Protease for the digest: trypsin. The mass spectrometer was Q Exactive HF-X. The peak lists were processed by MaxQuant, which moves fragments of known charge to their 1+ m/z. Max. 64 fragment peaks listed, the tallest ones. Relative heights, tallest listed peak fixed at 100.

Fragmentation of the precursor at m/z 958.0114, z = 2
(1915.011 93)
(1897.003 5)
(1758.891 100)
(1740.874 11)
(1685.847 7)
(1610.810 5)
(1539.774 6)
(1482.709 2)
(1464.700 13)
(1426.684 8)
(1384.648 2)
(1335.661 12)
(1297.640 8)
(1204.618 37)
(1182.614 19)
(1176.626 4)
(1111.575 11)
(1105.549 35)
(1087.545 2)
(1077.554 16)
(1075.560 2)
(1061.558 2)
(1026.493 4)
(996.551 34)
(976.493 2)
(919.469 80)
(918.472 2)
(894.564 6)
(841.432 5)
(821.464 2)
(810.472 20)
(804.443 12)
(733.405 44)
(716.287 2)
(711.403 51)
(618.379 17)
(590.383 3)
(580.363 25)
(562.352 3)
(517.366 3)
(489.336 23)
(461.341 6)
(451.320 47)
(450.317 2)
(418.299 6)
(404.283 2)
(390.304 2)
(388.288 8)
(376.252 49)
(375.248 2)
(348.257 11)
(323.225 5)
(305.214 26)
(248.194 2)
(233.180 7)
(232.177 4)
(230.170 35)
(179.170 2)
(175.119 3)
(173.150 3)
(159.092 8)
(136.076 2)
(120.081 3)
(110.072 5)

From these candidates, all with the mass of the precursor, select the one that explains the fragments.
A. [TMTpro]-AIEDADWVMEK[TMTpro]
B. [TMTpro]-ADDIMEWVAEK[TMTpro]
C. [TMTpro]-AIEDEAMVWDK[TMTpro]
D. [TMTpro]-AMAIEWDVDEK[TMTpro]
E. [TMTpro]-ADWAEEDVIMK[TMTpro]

A, [TMTpro]-AIEDADWVMEK[TMTpro]. Count the b and y ions that match: 20 for A, 6 for B, 10 for C, 6 for D and 4 for E.

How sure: 0.99
Identified fragments: 159.092 [W immonium], 305.214 [cleaved tag], 348.257 [a1], 376.252 [b1], 451.320 [y1], 461.341 [a2], 489.336 [b2], 562.352 [y2-H2O], 580.363 [y2], 590.383 [a3], 618.379 [b3], 711.403 [y3], 733.405 [b4], 804.443 [b5], 810.472 [y4], 919.469 [b6], 996.551 [y5], 1077.554 [a7], 1087.545 [b7-H2O], 1105.549 [b7], 1111.575 [y6], 1176.626 [a8], 1182.614 [y7], 1204.618 [b8], 1297.640 [y8], 1335.661 [b9], 1426.684 [y9], 1464.700 [b10], 1539.774 [y10], 1915.011 [p]